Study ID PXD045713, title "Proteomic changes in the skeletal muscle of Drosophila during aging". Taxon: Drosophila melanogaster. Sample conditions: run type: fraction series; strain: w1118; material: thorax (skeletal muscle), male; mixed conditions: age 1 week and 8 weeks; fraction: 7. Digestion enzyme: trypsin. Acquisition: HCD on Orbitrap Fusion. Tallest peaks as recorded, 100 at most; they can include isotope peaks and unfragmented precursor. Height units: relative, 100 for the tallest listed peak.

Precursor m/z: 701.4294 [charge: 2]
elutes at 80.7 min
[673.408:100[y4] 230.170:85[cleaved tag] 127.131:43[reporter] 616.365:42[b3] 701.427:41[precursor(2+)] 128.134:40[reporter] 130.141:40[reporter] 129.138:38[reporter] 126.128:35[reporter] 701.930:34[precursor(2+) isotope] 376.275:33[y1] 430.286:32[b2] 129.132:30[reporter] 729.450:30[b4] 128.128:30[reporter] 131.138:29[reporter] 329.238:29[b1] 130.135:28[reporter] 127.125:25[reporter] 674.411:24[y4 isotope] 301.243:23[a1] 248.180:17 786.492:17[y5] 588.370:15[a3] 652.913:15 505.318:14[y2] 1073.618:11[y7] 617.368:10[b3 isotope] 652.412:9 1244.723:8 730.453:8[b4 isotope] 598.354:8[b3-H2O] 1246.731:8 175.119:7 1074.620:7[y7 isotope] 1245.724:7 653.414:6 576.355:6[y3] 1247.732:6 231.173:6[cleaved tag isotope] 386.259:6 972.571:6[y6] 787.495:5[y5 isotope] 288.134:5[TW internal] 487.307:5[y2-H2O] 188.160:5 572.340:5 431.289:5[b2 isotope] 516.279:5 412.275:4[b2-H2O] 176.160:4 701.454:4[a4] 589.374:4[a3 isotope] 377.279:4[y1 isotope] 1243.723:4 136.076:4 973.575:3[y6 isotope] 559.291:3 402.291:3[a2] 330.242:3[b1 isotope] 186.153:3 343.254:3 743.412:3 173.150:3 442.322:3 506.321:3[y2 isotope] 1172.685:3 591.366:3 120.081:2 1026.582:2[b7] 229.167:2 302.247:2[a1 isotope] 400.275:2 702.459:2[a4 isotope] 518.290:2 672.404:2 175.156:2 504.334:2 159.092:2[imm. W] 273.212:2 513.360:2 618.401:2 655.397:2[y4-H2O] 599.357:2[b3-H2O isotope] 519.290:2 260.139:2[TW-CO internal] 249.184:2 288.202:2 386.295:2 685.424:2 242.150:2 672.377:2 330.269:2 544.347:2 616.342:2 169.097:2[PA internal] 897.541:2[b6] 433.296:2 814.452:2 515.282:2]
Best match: [TMT6plex]-VTWLPAEK[TMT6plex]
Confidence in the match: firm, 99%
Modifications: a TMT 6/10/11-plex tag on the N-terminus and a TMT 6/10/11-plex tag on K8; Molecular formula: C61[13C]8H110N12[15N]2O16; Error: +0.7 ppm; Matched intensity: 84%; Cleavages seen: 7 of 7; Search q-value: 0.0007; From protein: AP complex subunit beta (AP-1-2beta, Q24253); Location: 696-703; Protein's organism: Drosophila melanogaster; Observed mass: 1400.844 Da; Order not fixed by the main ion series: none